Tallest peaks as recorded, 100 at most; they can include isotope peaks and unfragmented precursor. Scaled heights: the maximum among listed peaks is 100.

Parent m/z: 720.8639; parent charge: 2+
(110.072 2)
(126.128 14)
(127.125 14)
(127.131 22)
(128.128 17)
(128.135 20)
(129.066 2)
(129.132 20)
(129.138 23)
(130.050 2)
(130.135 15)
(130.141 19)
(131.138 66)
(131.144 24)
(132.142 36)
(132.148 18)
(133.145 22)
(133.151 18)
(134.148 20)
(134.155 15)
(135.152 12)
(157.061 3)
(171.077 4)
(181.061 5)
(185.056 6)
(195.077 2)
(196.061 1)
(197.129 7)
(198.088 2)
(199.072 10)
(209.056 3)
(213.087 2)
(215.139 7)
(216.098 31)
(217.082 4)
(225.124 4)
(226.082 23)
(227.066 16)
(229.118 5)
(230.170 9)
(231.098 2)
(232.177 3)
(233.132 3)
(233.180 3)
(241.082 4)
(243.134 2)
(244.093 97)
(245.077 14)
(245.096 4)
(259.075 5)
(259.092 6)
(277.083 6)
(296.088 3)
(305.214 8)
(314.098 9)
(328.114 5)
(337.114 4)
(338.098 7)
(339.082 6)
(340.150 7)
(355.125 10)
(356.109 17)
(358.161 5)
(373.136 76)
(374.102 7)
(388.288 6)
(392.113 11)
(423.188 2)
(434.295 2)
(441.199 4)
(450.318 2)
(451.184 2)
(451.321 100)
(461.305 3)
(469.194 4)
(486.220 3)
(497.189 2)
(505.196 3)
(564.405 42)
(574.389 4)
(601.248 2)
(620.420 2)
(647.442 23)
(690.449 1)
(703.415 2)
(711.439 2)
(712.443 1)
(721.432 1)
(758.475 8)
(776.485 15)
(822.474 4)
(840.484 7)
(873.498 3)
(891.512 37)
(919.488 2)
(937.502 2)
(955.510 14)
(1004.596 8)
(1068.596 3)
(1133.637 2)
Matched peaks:
451.321  y1 +K(tmtpro)
564.405  y2 +I
711.439  y3 +M(ox)
840.484  y4 +E
955.510  y5 +D
1068.596  y6 +I
244.093  b2 +NE
373.136  b3 +E
486.220  b4 +I
601.248  b5 +D
434.295  y1-NH3
647.442  y3-CH4SO
776.485  y4-CH4SO
822.474  y4-H2O
891.512  y5-CH4SO
937.502  y5-H2O
1004.596  y6-CH4SO
1133.637  y7-CH4SO
226.082  b2-H2O
227.066  b2-NH3
355.125  b3-H2O
356.109  b3-NH3
469.194  b4-NH3
216.098  a2
215.139  internal EI-CO
217.082  internal DE-CO
225.124  internal EI-H2O
229.118  internal ID
231.098  internal EE-CO
241.082  internal EE-H2O
243.134  internal EI
245.077  internal DE
259.075  internal EM(ox)-H2O
259.092  internal EE
277.083  internal EM(ox)
340.150  internal EID-H2O
358.161  internal EID
374.102  internal DEM(ox)-H2O
392.113  internal DEM(ox)
505.196  internal IDEM(ox)
305.214  intact tag
126.128  reporter ion
127.125  reporter ion
127.131  reporter ion
128.128  reporter ion
128.135  reporter ion
129.132  reporter ion
129.138  reporter ion
130.135  reporter ion
130.141  reporter ion
131.138  reporter ion
131.144  reporter ion
132.142  reporter ion
132.148  reporter ion
133.145  reporter ion
133.151  reporter ion
134.148  reporter ion
134.155  reporter ion
135.152  reporter ion
245.096  b2 iso1
712.443  y3 iso1
What it could be:
1) NEEIDEM(ox)IK(tmtpro) - secure
Modified residues: oxidation on M7 and a TMTpro tag on K9 | Chemical formula: C54[13C]7H102N12[15N]2O23S | Monoisotopic mass: 1439.7139 Da | Precursor mass error: -0.4 ppm | Explained intensity: 88% | Backbone bonds with an ion: 7 of 8 | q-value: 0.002 | Source protein: Myosin regulatory light chain 2, ventricular/cardiac muscle isoform (MYL2, P10916) | Observed mass: 1439.713 Da | Residues the ladder does not order: N1-E2

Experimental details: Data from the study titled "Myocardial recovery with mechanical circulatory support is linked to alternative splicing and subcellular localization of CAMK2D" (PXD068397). Sample: Homo sapiens. Proteins were subjected to digestion with trypsin. Note that the instrument was Q Exactive HF-X. Multiply charged fragments may be listed at their singly charged m/z, since the data were charge-deconvoluted.